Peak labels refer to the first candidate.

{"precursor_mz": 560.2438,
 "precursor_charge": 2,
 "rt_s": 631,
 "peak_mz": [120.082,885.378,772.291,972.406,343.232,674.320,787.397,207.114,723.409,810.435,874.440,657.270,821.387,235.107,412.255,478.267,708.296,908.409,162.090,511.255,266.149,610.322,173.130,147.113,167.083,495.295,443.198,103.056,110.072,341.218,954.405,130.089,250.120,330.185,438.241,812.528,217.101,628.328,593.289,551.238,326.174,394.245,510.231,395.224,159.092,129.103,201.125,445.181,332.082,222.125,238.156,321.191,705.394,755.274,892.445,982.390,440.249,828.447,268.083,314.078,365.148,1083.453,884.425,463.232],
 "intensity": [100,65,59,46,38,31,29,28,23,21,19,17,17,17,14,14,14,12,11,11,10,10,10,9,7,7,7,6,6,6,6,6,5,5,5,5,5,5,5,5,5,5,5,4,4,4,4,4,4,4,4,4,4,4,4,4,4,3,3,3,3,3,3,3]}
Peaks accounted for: 120.082 immonium F | 885.378 y7 | 772.291 y6 | 972.406 y8 | 343.232 y3 | 674.320 y6-98 | 787.397 y7-98 | 207.114 a2 | 874.440 y8-98 | 657.270 y5 | 235.107 b2 | 412.255 y4-98 | 708.296 y6-64 | 908.409 y8-64 | 511.255 precursor-98^2 | 173.130 int SI-28 | 147.113 y1 | 443.198 y7^2 | 954.405 y8-18 | 130.089 y1-17 | 330.185 b3-18 | 551.238 precursor-18^2 | 510.231 y4 | 129.103 y1-18 | 201.125 int SI | 755.274 y6-17
Sequence: FSIDM(ox)S(ph)PVK (very strong)
Mods: oxidation on M5 and phosphorylation on S6; Elemental formula: C46H75N10O18PS; Theoretical neutral mass: 1118.4719 Da; Error: +1.0 ppm; Bonds covered: 7 of 8; Neutral mass: 1118.473 Da; Order not shown by the fragments: P7-V8

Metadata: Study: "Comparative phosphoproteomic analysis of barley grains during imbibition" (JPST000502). Experimental condition: organism: Hordeum vulgare; strain: Golden Promise; material: embryo; extract: phosphopeptide enrichment (HAMMOC, titania). Proteolysis was carried out with trypsin. MS used: TripleTOF 5600.